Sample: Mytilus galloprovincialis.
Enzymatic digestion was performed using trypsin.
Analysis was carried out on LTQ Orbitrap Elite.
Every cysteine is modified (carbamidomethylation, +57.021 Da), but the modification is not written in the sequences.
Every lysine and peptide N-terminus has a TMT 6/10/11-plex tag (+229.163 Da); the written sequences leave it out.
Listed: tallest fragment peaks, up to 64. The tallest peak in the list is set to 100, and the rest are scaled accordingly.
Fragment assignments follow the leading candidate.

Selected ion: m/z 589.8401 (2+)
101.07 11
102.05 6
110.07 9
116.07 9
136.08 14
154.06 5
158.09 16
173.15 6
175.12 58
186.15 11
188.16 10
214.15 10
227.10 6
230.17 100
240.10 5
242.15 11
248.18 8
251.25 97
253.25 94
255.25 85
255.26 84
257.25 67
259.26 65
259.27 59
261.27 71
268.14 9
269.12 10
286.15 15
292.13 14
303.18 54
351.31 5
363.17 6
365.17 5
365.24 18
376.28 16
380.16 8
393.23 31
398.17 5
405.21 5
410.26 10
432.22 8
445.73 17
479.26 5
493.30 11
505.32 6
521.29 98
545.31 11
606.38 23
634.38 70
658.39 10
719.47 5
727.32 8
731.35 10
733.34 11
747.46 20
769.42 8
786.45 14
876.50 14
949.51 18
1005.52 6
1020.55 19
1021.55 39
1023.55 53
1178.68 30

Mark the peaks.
[(101.07, "immonium Q"), (102.05, "immonium E"), (136.08, "immonium Y"), (158.09, "y1-NH3"), (175.12, "y1"), (230.17, "cleaved tag"), (286.15, "y2-NH3"), (303.18, "y2"), (365.24, "a1"), (393.23, "b1"), (432.22, "y3"), (493.30, "a2"), (521.29, "b2"), (545.31, "y4"), (606.38, "a3"), (634.38, "b3"), (658.39, "y5"), (719.47, "a4"), (747.46, "b4"), (769.42, "y6-NH3"), (786.45, "y6"), (876.50, "b5"), (1178.68, "parent")]

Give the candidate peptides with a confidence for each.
{"YQLIEQR": 0.99}